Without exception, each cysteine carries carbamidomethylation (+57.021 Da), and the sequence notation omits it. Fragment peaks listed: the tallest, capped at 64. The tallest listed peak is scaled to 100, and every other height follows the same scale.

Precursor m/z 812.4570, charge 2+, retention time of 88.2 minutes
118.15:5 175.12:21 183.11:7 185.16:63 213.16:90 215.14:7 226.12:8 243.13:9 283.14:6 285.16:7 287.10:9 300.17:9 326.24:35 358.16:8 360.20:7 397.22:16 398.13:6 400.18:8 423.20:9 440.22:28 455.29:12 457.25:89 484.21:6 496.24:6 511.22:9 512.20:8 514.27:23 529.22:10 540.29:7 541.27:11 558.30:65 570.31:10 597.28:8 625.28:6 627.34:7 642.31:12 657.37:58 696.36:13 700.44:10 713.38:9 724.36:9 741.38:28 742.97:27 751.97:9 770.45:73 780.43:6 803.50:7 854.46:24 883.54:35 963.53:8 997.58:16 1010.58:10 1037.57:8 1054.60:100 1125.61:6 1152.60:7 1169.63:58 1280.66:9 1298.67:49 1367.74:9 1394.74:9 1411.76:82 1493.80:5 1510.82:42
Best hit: no peptide assigned

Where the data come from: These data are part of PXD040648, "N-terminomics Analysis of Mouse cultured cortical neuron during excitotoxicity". Sample species: Mus musculus. RIPA lysates, acetone precipitation, reduction/alkylation, light/heavy formaldehyde dimethylation, 1:1 mixing, trypsin digestion, polyglycerol-aldehyde negative selection of N-terminal peptides (TAILS), SDB-RPS desalting, fractionation, LC-MS/MS on LTQ-Orbitrap. Experimental condition: strain: C57BL/6; material: primary cortical neurons (embryonic, 7 days in vitro); medium: neurobasal medium with B27; extract: N-terminal peptide enrichment (TAILS); fraction: fraction 1. Proteins were subjected to digestion with trypsin. The mass spectrometer used was LTQ Orbitrap, with HCD as the fragmentation method.